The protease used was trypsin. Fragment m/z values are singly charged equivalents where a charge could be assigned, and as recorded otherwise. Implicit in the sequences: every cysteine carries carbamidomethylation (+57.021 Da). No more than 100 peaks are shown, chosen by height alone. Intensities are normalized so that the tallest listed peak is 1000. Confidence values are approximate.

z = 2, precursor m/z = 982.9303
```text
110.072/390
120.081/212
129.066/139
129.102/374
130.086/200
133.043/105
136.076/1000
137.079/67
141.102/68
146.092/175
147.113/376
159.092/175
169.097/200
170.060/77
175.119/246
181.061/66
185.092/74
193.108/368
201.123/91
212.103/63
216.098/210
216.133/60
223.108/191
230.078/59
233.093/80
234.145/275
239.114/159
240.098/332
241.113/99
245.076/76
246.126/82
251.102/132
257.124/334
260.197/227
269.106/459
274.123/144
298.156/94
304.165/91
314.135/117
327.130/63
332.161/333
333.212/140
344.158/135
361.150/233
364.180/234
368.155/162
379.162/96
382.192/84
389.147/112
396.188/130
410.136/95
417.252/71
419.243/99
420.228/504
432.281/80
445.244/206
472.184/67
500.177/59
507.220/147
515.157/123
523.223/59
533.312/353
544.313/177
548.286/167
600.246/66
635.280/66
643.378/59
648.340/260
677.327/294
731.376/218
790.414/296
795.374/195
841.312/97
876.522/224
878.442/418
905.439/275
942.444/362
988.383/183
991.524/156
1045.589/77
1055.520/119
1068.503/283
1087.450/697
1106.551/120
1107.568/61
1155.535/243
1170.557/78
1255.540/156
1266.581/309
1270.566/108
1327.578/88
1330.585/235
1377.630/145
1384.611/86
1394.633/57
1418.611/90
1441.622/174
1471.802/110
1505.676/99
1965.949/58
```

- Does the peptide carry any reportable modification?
  Yes; oxidation on M10.

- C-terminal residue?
  Lysine (K).

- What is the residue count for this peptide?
  Peptide length = 15 residues.

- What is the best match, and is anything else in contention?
  YSQQQCDIFM[Oxidation]DLCLK
Est. probability: 99%

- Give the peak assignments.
  147.113 [y1]; 260.197 [y2]; 420.228 [y3]; 533.312 [y4]; 648.340 [y5]; 795.374 [y6]; 942.444 [y7]; 1055.520 [y8]; 1170.557 [y9]; 1330.585 [y10]; 251.102 [b2]; 379.162 [b3]; 507.220 [b4]; 635.280 [b5]; 129.102 [y1-H2O]; 130.086 [y1-NH3]; 731.376 [y6-CH4SO]; 878.442 [y7-CH4SO]; 991.524 [y8-CH4SO]; 1106.551 [y9-CH4SO]; 1266.581 [y10-CH4SO]; 1441.622 [y11-NH3]; 233.093 [b2-H2O]; 361.150 [b3-H2O]; 223.108 [a2]; 344.158 [internal-SQQ]; 389.147 [internal-CDI]; 410.136 [internal-FM[Oxidation]D]; 523.223 [internal-DIFM[Oxidation]]; 120.081 [imm. F]; 133.043 [imm. C(cam)]; 136.076 [imm. Y]; 137.079 [imm. Y 13C]

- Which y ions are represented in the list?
  y1, y2, y3, y4, y5, y6, y7, y8, y9 and y10.

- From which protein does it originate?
  SFRICE_013447 (SFRICE_013447, A0A2H1VTZ8, Spodoptera frugiperda), residues 727 to 741; it is shared, with other genes numbering 1.